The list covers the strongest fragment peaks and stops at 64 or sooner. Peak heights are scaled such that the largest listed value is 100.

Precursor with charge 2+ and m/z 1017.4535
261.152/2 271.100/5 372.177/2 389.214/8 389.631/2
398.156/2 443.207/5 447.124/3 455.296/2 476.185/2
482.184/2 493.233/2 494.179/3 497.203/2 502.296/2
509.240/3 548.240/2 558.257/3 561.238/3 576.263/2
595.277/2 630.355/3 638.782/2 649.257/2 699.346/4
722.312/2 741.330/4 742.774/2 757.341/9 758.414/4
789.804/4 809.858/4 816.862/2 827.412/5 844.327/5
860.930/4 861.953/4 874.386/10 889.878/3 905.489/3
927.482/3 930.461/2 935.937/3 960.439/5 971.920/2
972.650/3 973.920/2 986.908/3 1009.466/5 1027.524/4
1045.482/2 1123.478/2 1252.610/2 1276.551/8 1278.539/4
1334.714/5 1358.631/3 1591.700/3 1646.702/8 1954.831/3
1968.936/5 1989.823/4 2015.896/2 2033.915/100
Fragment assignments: y2 at 261.152, y3 at 389.214, y4 at 502.296, y5 at 630.355, y6 at 758.414, y7 at 905.489, y13 at 1646.702, y16^2 at 960.439, b3-18 at 271.100
What it could be: {"NSSVC(+57.02)EN(+0.98)SSYFQQLQNK": 0.65, "NSSVC(+57.02)ENSSYFQQLQNK with an M+1 precursor": 0.15}
The 1 Da shift has two readings: isotope or deamidation.

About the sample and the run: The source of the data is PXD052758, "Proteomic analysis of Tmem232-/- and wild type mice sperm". Sample source (organism): Mus musculus. Sample details: material: sperm from caudal epididymis; time: 8 weeks old; multiplexed genotypes: Tmem232 knockout and wild type. Peptides were generated by digestion with trypsin. The mass spectrometer was timsTOF Pro. Charge deconvolution was applied to those fragments whose charge was readable.